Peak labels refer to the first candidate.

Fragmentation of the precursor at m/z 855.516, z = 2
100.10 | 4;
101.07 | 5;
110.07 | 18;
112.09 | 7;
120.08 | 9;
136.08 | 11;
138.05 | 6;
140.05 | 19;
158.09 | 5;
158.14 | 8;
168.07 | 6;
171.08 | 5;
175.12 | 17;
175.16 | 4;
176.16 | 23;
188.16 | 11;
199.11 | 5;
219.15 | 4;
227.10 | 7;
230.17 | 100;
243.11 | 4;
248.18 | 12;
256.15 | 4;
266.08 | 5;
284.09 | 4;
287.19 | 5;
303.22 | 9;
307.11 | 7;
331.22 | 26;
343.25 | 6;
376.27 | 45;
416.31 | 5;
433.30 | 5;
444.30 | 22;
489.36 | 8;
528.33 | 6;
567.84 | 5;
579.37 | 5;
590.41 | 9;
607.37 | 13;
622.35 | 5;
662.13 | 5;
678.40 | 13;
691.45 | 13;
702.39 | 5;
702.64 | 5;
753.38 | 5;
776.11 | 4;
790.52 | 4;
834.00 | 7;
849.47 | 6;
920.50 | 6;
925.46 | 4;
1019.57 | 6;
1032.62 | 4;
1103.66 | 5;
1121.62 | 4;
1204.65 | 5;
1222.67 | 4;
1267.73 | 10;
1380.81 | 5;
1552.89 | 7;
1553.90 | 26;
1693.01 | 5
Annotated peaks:
immonium Y 136.08
cleaved tag 230.17
internal AGN 243.11
a1 303.22
b1 331.22
y1 376.27
a2 416.31
b2 444.30
y2 489.36
a3 579.37
y3 590.41
b3 607.37
b4 678.40
y4 691.45
y5 790.52
b6 849.47
b7 920.50
b8 1019.57
y8 1032.62
y9 1103.66
Potential peptides:
1. (+229.16)-TIYAGNAVTTIK(+229.16), probability 99%
Modifications: a TMT 6/10/11-plex tag on the N-terminus and a TMT 6/10/11-plex tag on K12 | Calculated mass: 1709.0129 Da | Matched intensity: 49% | Backbone bonds with an ion: 10 of 11 | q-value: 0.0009 | Protein: Electron transfer flavoprotein subunit alpha (NEMVEDRAFT_v1g181047, A7RR94)

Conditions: Species sampled: Nematostella vectensis. The sample: material: decellularized mesoglea (extracellular matrix). The enzyme used for digestion was trypsin. MS instrument: Q Exactive.